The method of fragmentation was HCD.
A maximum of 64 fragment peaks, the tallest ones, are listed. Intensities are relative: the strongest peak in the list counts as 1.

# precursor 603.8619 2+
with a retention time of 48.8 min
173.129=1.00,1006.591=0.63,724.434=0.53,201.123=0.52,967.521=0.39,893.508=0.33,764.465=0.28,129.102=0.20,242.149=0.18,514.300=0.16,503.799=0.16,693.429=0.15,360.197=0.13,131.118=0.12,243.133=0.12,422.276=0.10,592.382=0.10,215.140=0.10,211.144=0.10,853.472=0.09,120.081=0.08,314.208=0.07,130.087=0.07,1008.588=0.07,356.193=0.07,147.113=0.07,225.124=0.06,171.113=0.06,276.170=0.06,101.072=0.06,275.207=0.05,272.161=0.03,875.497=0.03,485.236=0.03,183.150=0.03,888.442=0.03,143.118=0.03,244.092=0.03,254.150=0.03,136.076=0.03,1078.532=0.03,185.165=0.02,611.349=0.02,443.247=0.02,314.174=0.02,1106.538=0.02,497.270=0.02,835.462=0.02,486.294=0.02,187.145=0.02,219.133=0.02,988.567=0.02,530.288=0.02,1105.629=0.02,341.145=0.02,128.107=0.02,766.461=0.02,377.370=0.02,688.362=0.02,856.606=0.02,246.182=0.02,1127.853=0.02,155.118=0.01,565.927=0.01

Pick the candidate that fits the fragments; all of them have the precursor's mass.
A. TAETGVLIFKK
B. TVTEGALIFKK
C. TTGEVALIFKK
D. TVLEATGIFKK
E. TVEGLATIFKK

D (TVLEATGIFKK). b and y ions matched in the spectrum: 3 for A, 6 for B, 3 for C, 12 for D and 6 for E.

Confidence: near certain
Assigned peaks: 120.081 immonium F; 129.102 y1-H2O; 130.087 y1-NH3; 143.118 internal GI-CO; 147.113 y1; 171.113 internal GI; 173.129 a2; 201.123 b2; 215.140 internal LE-CO; 225.124 internal LE-H2O; 243.133 internal LE; 254.150 internal TGI-H2O; 272.161 internal TGI; 275.207 y2; 276.170 internal FK; 314.208 b3; 422.276 y3; 443.247 b4; 503.799 y9++; 592.382 y5; 693.429 y6; 764.465 y7; 875.497 y8-H2O; 893.508 y8; 1006.591 y9